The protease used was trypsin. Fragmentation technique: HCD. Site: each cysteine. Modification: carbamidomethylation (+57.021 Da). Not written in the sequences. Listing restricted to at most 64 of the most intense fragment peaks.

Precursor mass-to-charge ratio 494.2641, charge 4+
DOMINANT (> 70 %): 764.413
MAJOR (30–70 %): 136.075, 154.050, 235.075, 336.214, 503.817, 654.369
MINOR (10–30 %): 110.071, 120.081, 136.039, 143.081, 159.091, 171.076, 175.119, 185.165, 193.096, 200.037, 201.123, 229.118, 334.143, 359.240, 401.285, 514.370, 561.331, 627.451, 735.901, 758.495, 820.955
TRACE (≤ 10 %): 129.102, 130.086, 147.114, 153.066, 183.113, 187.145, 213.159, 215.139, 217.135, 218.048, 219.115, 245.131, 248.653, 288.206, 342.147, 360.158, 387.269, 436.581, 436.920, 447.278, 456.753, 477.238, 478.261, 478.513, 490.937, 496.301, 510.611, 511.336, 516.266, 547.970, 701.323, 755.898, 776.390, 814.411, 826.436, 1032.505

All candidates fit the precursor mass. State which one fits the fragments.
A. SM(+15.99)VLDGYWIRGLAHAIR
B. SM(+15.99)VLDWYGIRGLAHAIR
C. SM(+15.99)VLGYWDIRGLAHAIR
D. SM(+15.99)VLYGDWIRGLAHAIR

Final answer: C, SM(+15.99)VLGYWDIRGLAHAIR. Ion matches (b and y): 12 for A, 12 for B, 17 for C and 14 for D.

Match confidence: very high, 99%
Marked peaks:
- 175.119: y1
- 288.206: y2
- 359.240: y3
- 496.301: y4
- 248.653: y4^2
- 447.278: y8^2
- 503.817: y9^2
- 336.214: y9^3
- 561.331: y10^2
- 654.369: y11^2
- 436.581: y11^3
- 735.901: y12^2
- 490.937: y12^3
- 764.413: y13^2
- 820.955: y14^2
- 235.075: b2
- 334.143: b3
- 755.898: y13-NH3^2
- 171.076: b2-CH4SO
- 185.165: internal VL-CO
- 201.123: internal DI-CO
- 213.159: internal VL
- 229.118: internal DI
- 110.071: Imm-H
- 136.075: Imm-Y
- 159.091: Imm-W